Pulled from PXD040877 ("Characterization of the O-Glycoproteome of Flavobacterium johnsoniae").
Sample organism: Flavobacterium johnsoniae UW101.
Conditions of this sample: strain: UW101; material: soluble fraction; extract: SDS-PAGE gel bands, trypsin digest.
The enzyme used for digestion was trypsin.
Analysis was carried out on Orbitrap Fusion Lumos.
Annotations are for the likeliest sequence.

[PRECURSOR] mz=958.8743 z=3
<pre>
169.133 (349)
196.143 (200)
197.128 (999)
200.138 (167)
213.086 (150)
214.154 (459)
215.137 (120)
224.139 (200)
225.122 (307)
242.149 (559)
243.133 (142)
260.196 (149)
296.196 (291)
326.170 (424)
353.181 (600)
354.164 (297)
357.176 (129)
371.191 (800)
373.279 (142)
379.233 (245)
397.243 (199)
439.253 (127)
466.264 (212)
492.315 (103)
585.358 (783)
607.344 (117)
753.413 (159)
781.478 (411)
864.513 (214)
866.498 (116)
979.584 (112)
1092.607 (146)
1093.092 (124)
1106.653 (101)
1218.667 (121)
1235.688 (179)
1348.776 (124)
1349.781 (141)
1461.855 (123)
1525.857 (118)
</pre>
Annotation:
260.196	y2+ +IK
373.279	y3+ +I
585.358	y5+ +PD
781.478	y7+ +PV
1525.857	y13+
242.149	b2+ +QL
371.191	b3+ +E
864.513	y8-CH4SO+
1106.653	y10-CH4SO+
1235.688	y11-CH4SO+
1348.776	y12-CH4SO+
1461.855	y13-CH4SO+
224.139	b2-H2O+
225.122	b2-NH3+
353.181	b3-H2O+
354.164	b3-NH3+
466.264	b4-H2O+
1218.667	b11-H2O+
214.154	a2+
169.133	int(PV-CO)
197.128	int(PV)
213.086	int(PD)
215.137	int(TL)
243.133	int(LE)
296.196	int(PVV)
326.170	int(PDI)
357.176	int(LNE)
397.243	int(PVVT)
439.253	int(EIPV)
1349.781	y12-CH4SO+ isotope
Interpretation: QLEIPVVTLNELLLENKM(+15.99)PVPDIIK
Reliability: 0.90
Also possible: none found
PTMs: oxidation on M18
Chemical formula: C131H224N30O39S
Theoretical neutral mass: 2873.6188 Da
Bonds covered: 7 of 24
Protein match: Methyltransferase FkbM family (Fjoh_0324, A5FN58)
Precursor neutral mass: 2873.601 Da
Residues whose order the peaks leave open: Q1-L2, I4-L12, L13-M18, P19-V20, P21-D22, I24-K25